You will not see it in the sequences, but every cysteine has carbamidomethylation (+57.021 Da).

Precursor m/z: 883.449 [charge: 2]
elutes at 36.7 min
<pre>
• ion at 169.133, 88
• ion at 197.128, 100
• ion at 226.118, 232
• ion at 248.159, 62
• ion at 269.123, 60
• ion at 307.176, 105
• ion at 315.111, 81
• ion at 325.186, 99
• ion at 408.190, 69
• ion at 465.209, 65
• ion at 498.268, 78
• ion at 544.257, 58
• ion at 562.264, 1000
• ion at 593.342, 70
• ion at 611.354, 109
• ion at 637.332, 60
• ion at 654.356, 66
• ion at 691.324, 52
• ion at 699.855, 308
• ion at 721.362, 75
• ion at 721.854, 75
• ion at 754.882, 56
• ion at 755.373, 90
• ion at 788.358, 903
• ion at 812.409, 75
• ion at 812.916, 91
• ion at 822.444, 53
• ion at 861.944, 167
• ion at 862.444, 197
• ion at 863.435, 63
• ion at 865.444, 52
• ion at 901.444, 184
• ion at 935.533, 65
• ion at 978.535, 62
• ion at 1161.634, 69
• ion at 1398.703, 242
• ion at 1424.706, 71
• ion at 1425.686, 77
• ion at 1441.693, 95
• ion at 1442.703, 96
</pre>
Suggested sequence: VPQPGNTK[+43.0058]IPEPGCTK
Probability correct: 0.45
Other candidates: [+43.0058]-VPQPGNTKIPEPGCTK, probability 0.40
The doubt is over which residue is modified.
Observed mass: 1764.883 Da
Peak labels (top candidate): {"169.133": "a2", "197.128": "b2", "226.118": "int. PQ", "248.159": "y2", "269.123": "int. PGN", "307.176": "b3-18", "315.111": "int. PGC", "325.186": "b3", "408.190": "y3", "465.209": "y4", "544.257": "y5-18", "562.264": "y5", "654.356": "int. PGNTK[+43.0058]I", "721.362": "y13(2+)", "788.358": "y7", "865.444": "b8", "901.444": "y8", "978.535": "b9", "1441.693": "y13", "1442.703": "y13 isotope"}

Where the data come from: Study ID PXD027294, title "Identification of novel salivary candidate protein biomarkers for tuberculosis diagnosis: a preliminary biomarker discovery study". Material from Homo sapiens was analysed. The sample: material: saliva. The digest was prepared with trypsin. Instrument used: Q Exactive. Fragmentation used: HCD.